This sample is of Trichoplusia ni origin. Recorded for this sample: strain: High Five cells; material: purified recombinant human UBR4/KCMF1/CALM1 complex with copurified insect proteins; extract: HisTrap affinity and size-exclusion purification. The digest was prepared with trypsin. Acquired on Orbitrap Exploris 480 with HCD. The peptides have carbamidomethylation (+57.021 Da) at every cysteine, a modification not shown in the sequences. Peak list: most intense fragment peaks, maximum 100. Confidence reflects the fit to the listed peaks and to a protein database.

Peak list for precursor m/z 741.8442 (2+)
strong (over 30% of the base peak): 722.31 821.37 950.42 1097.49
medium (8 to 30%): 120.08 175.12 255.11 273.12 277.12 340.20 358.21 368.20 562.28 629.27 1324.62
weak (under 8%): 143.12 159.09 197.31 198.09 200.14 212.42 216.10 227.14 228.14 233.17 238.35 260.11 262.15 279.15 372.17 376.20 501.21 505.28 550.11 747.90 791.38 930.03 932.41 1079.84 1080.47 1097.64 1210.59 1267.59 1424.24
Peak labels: y1 +R at 175.12; y2 +S at 262.15; y3 +N at 376.20; y4 +W at 562.28; y5 +C at 722.31; y6 +V at 821.37; y7 +E at 950.42; y8 +F at 1097.49; y9 +I at 1210.59; y10 +G at 1267.59; y11 +G at 1324.62; b3 +GTG at 216.10; b4 +G at 273.12; y7-H2O at 932.41; y8-NH3 at 1080.47; b3-H2O at 198.09; b4-H2O at 255.11; b5-H2O at 368.20; internal GGI at 228.14; internal VC at 260.11; internal FE at 277.12; immonium F at 120.08; immonium W at 159.09
Top hit: GTGGIFEVCWNSR, confident
Molecular formula: C64H95N19O20S
Backbone bonds with an ion: 11 of 12
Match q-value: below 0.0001
Protein match: F-box-like/WD repeat-containing protein TBL1XR1 (LOC113492719, A0A7E5VCX7)
Organism: Trichoplusia ni